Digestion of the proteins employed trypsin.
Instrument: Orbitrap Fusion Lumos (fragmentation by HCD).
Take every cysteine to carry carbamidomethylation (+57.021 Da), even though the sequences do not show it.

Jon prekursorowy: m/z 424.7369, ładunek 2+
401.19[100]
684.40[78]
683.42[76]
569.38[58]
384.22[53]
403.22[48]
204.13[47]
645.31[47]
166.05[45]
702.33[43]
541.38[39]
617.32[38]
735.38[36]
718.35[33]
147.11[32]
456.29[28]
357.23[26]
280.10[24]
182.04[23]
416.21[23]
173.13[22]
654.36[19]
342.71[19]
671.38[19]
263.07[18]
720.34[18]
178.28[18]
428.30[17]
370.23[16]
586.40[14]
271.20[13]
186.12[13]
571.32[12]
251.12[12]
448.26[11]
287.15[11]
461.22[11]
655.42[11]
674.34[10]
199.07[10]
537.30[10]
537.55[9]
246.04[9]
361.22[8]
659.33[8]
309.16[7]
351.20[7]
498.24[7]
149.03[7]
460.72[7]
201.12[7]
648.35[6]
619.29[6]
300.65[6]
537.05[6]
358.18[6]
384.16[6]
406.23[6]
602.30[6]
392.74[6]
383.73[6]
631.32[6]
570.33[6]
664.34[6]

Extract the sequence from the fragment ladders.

Precursor record: m/z 424.7369 | charge 2+ | neutral mass 847.459 Da.

We read the y series from the C-terminus, starting from water plus a proton (19.018):
y1 166.05: +147.03 = M(+15.99)
y2 280.10: +114.05 = N
y 648.35: +368.25 = a gap that this step does not resolve
y 735.38: +87.03 = S
Last y ion to whole peptide (MH+): 113.09 = L/I

b ions, from the N-terminus, starting at a proton (1.007):
b2 201.12: +200.11 = possibly L/I + S, or T + V (order not shown)
b3 357.23: +156.11 = R
b4 456.29: +99.06 = V
b5 569.38: +113.09 = L/I
b6 683.42: +114.04 = N
(MH+ - H2O) less the final b ion: 147.04 = M(+15.99)

The peptide that matches is LSRVINM(ox), with a calculated mass of 847.459 Da. Note that the steps do not separate L from I.

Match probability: 0.99
Ions assigned: 166.05 -> y1; 173.13 -> a2; 201.12 -> b2; 263.07 -> y2-NH3; 280.10 -> y2; 357.23 -> b3; 392.74 -> precursor-CH4SO^2+; 428.30 -> a4; 456.29 -> b4; 541.38 -> a5; 569.38 -> b5; 631.32 -> y5-NH3; 648.35 -> y5; 655.42 -> a6; 671.38 -> y6-CH4SO; 683.42 -> b6; 718.35 -> y6-NH3; 735.38 -> y6